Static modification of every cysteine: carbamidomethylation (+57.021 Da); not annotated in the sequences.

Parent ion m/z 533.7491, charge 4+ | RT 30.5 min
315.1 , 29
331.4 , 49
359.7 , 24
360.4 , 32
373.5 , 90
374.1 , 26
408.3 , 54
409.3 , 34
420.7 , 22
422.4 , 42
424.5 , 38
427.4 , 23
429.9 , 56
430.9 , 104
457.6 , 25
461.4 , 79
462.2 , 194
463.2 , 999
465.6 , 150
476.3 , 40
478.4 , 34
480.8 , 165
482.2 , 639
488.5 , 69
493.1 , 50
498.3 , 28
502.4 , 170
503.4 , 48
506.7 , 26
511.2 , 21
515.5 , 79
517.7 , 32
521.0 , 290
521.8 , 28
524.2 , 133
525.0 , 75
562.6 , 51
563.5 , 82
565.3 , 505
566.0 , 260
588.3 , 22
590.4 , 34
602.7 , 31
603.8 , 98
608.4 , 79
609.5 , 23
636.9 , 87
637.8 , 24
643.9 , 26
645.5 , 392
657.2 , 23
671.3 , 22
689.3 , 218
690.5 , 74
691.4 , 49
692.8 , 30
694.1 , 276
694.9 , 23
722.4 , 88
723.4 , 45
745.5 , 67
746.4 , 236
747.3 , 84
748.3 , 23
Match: YCHEVGPCAEALHAQVER[Label:13C(6)] - 99%
PTMs: a heavy SILAC label on R18
Chemical formula: C83[13C]6H136N28O29S2
Theoretical neutral mass: 2130.9671 Da
Precursor mass error: +0.1 ppm
Backbone bonds with an ion: 8 of 17
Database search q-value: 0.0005
Protein match: Myb-binding protein 1A (Mybbp1a, Q7TPV4)
Position in protein: 889-906
Order taken from the database: Y1-C2, H3-V5, A9-E10, A11-L12, A14-R18
Fragment annotation: y6++ = 373.5; y11+++ = 430.9; y12+++ = 463.2; y8++ = 465.6; y13+++ = 482.2; b8++ = 502.4; y9-H2O++ = 521.0; y10++ = 565.3; y16+++ = 603.8; y5 = 608.4; y5 13C = 609.5; y11++ = 645.5; b5 = 689.3; y12++ = 694.1; y13++ = 722.4; y6 = 745.5; b6 = 746.4; b6 13C = 747.3

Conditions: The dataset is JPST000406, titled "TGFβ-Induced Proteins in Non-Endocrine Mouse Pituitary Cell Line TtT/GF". The analysed material came from Mus musculus. Conditions of this sample: strain: TtT/GF; material: cultured cells; silac mix: vehicle (light) and TGFβ (heavy); fraction: fraction 9. Proteolytic enzyme: trypsin. Instrument used: LTQ Orbitrap. Fragment masses are of low resolution, good to about 0.5 m/z.